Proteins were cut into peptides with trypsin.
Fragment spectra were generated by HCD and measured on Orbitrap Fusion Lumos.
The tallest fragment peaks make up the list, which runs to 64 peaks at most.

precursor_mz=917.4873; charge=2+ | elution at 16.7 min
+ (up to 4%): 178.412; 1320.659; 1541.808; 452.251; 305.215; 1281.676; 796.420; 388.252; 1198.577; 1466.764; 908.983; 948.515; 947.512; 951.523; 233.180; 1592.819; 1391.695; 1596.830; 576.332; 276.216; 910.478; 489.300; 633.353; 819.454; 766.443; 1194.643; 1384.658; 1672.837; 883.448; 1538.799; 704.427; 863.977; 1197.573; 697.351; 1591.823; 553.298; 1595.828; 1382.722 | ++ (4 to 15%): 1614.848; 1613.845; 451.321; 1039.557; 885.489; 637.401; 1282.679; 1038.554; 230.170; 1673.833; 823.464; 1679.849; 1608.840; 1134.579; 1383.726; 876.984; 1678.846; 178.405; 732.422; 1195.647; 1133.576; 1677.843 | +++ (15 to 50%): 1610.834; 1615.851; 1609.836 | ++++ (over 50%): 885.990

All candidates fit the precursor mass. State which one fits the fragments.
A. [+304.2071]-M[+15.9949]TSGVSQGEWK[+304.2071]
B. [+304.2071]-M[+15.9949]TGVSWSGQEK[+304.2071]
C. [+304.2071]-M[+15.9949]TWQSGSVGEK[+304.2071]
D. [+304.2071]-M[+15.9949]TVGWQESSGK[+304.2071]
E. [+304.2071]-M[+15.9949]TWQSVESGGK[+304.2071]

A, [+304.2071]-M[+15.9949]TSGVSQGEWK[+304.2071]. Tally of matched b and y ions: 15 for A, 7 for B, 6 for C, 5 for D and 5 for E.

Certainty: confident, 99%
Interpreted peaks: 305.22 -> cleaved tag, 451.32 -> y1, 452.25 -> b1, 489.30 -> b2-64, 553.30 -> b2, 576.33 -> b3-64, 633.35 -> b4-64, 637.40 -> y2, 697.35 -> b4, 732.42 -> b5-64, 766.44 -> y3, 796.42 -> b5, 819.45 -> b6-64, 823.46 -> y4, 883.45 -> b6, 885.49 -> prec-64(2+), 947.51 -> b7-64, 948.52 -> b7-64 13C, 951.52 -> y5, 1038.55 -> y6, 1133.58 -> b9-64, 1134.58 -> b9-64 13C, 1194.64 -> y8, 1197.57 -> b9, 1281.68 -> y9, 1382.72 -> y10